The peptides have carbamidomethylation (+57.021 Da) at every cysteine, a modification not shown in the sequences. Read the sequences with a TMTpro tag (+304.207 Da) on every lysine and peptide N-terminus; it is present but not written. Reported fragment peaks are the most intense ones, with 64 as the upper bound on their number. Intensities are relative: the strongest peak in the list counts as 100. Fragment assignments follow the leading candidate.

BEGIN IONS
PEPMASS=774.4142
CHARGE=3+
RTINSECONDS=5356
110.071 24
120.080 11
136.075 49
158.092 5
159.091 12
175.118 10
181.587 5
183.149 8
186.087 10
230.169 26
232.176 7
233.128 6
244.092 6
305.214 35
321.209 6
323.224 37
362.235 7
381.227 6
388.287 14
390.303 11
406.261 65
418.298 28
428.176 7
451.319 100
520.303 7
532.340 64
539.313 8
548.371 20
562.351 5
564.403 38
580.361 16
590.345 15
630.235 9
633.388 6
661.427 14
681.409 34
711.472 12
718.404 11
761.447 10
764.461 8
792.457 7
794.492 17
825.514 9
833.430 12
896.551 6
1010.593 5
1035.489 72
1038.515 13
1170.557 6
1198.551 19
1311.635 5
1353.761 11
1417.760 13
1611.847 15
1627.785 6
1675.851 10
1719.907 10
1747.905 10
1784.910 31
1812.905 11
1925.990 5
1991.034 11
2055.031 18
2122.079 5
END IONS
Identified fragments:
* 120.080 = imm(F)
* 136.075 = imm(Y)
* 305.214 = whole tag
* 406.261 = b1+
* 428.176 = int(PSQD)
* 451.319 = y1+
* 564.403 = y2+
* 590.345 = b3+
* 630.235 = int(PSQDSD)
* 711.472 = y3+
* 718.404 = b4+
* 825.514 = y4+
* 833.430 = b5+
* 896.551 = y5+
* 1010.593 = y6+
* 1035.489 = b7+
* 1170.557 = a8+
* 1198.551 = b8+
* 1311.635 = b9+
First choice: TPSQDSDYINANFIK [almost certain]
Formula: C91[13C]14H163N21[15N]4O33
Precursor mass error: +0.5 ppm
Bond coverage: 12 of 14
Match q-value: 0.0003
Protein: Tyrosine-protein phosphatase non-receptor type 12 (Ptpn12, P35831)
Protein positions: 81-95
Species: Mus musculus
Measured neutral mass: 2320.221 Da
Residues the ladder does not order: P2-S3, S6-D7

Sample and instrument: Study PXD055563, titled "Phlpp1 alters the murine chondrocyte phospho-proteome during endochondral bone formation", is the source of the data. This one is from Mus musculus. Recorded for this sample: material: chondrocytes; extract: total protein (unenriched); fraction: 03. The protease used was trypsin. Spectra were acquired on Orbitrap Fusion Lumos.